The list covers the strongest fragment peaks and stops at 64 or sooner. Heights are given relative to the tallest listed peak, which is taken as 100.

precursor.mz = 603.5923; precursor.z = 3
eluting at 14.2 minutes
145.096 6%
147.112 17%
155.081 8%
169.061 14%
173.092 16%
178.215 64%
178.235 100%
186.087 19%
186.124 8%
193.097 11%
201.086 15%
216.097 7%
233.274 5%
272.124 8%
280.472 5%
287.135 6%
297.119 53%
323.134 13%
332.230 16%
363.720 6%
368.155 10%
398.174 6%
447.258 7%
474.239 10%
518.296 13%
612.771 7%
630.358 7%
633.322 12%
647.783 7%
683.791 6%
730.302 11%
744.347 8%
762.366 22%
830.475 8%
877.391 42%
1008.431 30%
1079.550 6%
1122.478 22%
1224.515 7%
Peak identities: 147.112 y1 +K | 332.230 y3 +GK | 447.258 y4 +D | 518.296 y5 +A | 633.322 y6 +D | 762.366 y7 +E | 877.391 y8 +D | 1008.431 y9 +M | 1122.478 y10 +N | 647.783 y12^2+ +AT | 744.347 y7-H2O | 169.061 b2-H2O | 297.119 b3-H2O | 368.155 b4-H2O | 287.135 a3 | 145.096 AT-CO internal | 155.081 AT-H2O internal | 173.092 AT internal | 186.087 GQ internal | 186.124 GK internal | 201.086 AE internal | 216.097 TN internal | 272.124 AEA internal
Call: EGQAEATNMDEDADGKK (confident)
PTMs: none | Formula: C70H113N21O33S | Precursor error: +1.1 ppm | Matched intensity: 58% | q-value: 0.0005 | Order not fixed by the main ion series: E1-E5, A6-T7, G15-K16

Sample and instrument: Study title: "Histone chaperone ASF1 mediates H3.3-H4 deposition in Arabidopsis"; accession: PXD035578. Species sampled: Arabidopsis thaliana. Sample conditions: strain: Col-0; method: IP-MS, 140 min gradient, Orbitrap. Peptides were generated by digestion with trypsin. The technique used to fragment the peptides was HCD.